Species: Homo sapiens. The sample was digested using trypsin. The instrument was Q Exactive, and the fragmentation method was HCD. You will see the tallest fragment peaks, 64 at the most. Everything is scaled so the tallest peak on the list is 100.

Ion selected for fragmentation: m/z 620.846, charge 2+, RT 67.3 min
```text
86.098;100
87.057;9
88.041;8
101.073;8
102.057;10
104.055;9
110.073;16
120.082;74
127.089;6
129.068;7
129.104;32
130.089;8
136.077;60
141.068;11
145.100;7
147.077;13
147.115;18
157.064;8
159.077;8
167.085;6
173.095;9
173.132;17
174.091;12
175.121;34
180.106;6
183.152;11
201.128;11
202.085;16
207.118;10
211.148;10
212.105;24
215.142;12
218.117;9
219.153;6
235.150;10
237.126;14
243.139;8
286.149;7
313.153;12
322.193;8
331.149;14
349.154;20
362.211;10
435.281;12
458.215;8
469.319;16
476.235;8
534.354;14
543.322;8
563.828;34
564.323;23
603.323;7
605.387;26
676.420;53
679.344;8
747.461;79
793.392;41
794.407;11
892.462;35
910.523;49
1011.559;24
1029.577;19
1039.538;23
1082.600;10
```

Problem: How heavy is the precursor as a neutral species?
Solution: 1239.677 Da, i.e. (m/z − 1.00728) × 2.

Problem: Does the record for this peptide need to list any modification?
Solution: No, nothing to report.

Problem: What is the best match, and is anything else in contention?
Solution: GTATYAAAVLFR
Match confidence: 99%

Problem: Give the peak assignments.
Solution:
m/z 86.098: imm(L/I)
m/z 120.082: imm(F)
m/z 136.077: imm(Y)
m/z 141.068: b2-H2O
m/z 145.100: internal-TA-CO
m/z 159.077: b2
m/z 173.095: internal-TA
m/z 175.121: y1
m/z 212.105: b3-H2O
m/z 313.153: b4-H2O
m/z 322.193: y2
m/z 435.281: y3
m/z 534.354: y4
m/z 605.387: y5
m/z 676.420: y6
m/z 747.461: y7
m/z 910.523: y8
m/z 1011.559: y9
m/z 1082.600: y10